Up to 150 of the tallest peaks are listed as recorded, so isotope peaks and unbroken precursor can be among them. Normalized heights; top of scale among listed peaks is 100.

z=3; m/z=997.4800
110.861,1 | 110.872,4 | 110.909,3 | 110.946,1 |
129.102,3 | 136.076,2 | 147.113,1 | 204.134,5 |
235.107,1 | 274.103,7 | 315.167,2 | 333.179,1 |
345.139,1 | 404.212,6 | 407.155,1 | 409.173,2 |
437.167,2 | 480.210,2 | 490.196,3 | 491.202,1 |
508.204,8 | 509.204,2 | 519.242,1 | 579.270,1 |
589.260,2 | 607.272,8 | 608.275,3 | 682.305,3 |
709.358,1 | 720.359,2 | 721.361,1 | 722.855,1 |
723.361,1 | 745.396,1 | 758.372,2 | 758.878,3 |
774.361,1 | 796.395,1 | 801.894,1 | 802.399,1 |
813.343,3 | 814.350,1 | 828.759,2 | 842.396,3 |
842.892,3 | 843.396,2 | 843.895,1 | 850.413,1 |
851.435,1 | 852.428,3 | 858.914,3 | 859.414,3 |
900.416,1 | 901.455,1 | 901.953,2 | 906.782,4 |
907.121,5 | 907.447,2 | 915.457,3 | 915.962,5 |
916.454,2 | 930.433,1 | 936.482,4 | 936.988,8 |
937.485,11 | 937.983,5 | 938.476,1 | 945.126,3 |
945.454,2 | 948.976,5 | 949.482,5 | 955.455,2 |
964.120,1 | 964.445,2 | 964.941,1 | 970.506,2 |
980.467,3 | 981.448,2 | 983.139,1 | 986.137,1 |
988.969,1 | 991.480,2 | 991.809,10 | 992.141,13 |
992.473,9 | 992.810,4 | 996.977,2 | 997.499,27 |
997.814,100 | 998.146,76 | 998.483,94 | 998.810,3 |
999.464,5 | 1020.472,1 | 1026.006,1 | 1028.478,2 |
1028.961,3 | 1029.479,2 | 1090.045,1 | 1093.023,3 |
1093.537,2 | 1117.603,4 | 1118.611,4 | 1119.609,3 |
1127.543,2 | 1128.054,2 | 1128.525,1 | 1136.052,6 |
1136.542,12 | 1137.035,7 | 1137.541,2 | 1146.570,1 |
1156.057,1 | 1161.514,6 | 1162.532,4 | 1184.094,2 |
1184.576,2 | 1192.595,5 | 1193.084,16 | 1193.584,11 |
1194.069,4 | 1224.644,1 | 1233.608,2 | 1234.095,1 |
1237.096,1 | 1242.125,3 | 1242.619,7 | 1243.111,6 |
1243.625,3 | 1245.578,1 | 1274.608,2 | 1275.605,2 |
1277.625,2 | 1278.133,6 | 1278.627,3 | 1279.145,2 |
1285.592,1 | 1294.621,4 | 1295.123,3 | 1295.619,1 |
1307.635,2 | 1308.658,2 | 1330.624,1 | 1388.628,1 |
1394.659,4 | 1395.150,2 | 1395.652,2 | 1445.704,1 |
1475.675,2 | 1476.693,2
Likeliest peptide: TGDYAVISKKEDHASNLYGKMYDAEGK - very strong
PTMs: none
Mass error: +1.8 ppm
Cleavages seen: 20 of 26
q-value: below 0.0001
Source protein: ErfK/YbiS/YcfS/YnhG family protein (Amuc_0820, B2UQB8)
Location: 118-144
Species: Akkermansia muciniphila
Observed mass: 2989.418 Da
Fragment matches: [(129.10, "y1-H2O+"), (136.08, "imm(Y)"), (147.11, "y1+"), (204.13, "y2+"), (235.11, "internal YA"), (274.10, "b3+"), (315.17, "y3-H2O+"), (333.18, "y3+"), (404.21, "y4+"), (407.16, "internal GDYA"), (409.17, "a4+"), (437.17, "b4+"), (480.21, "a5+"), (490.20, "b5-H2O+"), (491.20, "b5-H2O+ isotope"), (508.20, "b5+"), (509.20, "b5+ isotope"), (519.24, "y5+"), (589.26, "b6-H2O+"), (607.27, "b6+"), (608.28, "b6+ isotope"), (682.31, "y6+"), (720.36, "b7+"), (721.36, "b7+ isotope"), (722.86, "b13++"), (723.36, "b13++ isotope"), (758.37, "b14++"), (758.88, "b14++ isotope"), (801.89, "b15++"), (802.40, "b15++ isotope"), (813.34, "y7+"), (814.35, "y7+ isotope"), (842.40, "y15++"), (842.89, "y15++ isotope"), (843.40, "y15++ 2nd isotope"), (843.90, "y15++ 3rd isotope"), (850.41, "b16-NH3++"), (858.91, "b16++"), (859.41, "b16++ isotope"), (915.46, "b17++"), (915.96, "b17++ isotope"), (964.45, "y17++"), (964.94, "y17++ isotope"), (980.47, "y9-H2O+"), (981.45, "y9-NH3+"), (991.48, "parent-H2O+++"), (991.81, "parent-NH3+++"), (992.14, "parent-NH3+++ isotope"), (992.47, "parent-NH3+++ 2nd isotope"), (992.81, "parent-NH3+++ 3rd isotope"), (1028.48, "y18++"), (1127.54, "y20-NH3++"), (1128.05, "y20-NH3++ isotope"), (1136.05, "y20++"), (1146.57, "b21-NH3++"), (1161.51, "y10+"), (1192.60, "y21++"), (1233.61, "y22-NH3++"), (1242.13, "y22++"), (1242.62, "y22++ isotope"), (1243.11, "y22++ 2nd isotope"), (1274.61, "y11+"), (1275.61, "y11+ isotope"), (1277.63, "y23++"), (1278.13, "y23++ isotope"), (1278.63, "y23++ 2nd isotope"), (1285.59, "b23-NH3++"), (1307.64, "b12+"), (1388.63, "y12+"), (1475.68, "y13+")]

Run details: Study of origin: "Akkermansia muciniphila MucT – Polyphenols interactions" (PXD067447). The sample was taken from Akkermansia muciniphila ATCC BAA-835. The sample: strain: MucT (ATCC BAA-835); material: cells; medium: basal medium; treatment: vehicle control; time: 21 h. Proteolysis: trypsin. Spectra from Orbitrap Exploris 480, fragmentation method HCD.